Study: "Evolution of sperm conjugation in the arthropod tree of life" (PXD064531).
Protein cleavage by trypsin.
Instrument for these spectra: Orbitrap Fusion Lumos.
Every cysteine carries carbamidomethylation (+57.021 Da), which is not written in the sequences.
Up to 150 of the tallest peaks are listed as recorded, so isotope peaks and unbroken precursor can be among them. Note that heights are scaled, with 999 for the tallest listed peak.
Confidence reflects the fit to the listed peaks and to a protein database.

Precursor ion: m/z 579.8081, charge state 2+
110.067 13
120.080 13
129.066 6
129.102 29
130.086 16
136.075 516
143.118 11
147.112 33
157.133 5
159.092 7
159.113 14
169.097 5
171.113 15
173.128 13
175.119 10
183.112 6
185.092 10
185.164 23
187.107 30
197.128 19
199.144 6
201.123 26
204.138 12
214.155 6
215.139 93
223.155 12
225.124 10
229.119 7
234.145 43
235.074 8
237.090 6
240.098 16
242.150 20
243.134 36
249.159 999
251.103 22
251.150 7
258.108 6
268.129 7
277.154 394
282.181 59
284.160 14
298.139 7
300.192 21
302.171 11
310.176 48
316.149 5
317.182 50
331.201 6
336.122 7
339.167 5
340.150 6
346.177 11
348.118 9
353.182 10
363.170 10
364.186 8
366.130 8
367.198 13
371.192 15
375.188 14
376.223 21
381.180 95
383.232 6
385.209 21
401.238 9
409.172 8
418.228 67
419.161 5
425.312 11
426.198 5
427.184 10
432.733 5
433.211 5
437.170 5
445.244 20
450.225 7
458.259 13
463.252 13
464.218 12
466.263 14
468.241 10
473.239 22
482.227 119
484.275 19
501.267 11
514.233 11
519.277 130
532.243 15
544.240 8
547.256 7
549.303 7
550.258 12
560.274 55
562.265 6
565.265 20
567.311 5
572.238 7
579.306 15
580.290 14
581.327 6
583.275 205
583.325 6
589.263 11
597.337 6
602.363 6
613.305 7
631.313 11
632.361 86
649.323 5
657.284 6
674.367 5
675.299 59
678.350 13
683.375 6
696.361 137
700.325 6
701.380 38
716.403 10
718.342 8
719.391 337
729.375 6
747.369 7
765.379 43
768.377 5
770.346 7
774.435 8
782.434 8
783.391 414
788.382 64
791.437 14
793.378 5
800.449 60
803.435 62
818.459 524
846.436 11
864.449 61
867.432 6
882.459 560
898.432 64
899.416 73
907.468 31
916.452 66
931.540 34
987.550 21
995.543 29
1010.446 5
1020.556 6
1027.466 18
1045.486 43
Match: YIVSLTTM[+15.9949]SK (99%)
Mods: oxidation on M8
Molecular formula: C51H87N11O17S
Monoisotopic mass: 1157.6002 Da
Error: +1.2 ppm
Cleavages seen: 9 of 9
Order taken from the database: none
Matched peaks: 147.11 (y1) | 234.15 (y2) | 381.18 (y3) | 482.23 (y4) | 583.28 (y5) | 696.36 (y6) | 783.39 (y7) | 882.46 (y8) | 995.54 (y9) | 277.15 (b2) | 376.22 (b3) | 463.25 (b4) | 129.10 (y1-H2O) | 130.09 (y1-NH3) | 317.18 (y3-CH4SO) | 363.17 (y3-H2O) | 418.23 (y4-CH4SO) | 464.22 (y4-H2O) | 519.28 (y5-CH4SO) | 565.27 (y5-H2O) | 632.36 (y6-CH4SO) | 678.35 (y6-H2O) | 719.39 (y7-CH4SO) | 765.38 (y7-H2O) | 818.46 (y8-CH4SO) | 864.45 (y8-H2O) | 931.54 (y9-CH4SO) | 445.24 (b4-H2O) | 249.16 (a2) | 159.11 (int(VS-CO)) | 169.10 (int(VS-H2O)) | 173.13 (int(SL-CO)) | 183.11 (int(SL-H2O)) | 187.11 (int(VS)) | 197.13 (int(LT-H2O)) | 201.12 (int(SL)) | 215.14 (int(LT)) | 235.07 (int(M[+15.9949]S)) | 282.18 (int(IVS-H2O)) | 284.16 (int(SLT-H2O)) | 300.19 (int(IVS)) | 302.17 (int(SLT)) | 336.12 (int(TM[+15.9949]S)) | 401.24 (int(VSLT)) | 437.17 (int(TTM[+15.9949]S)) | 136.08 (imm(Y))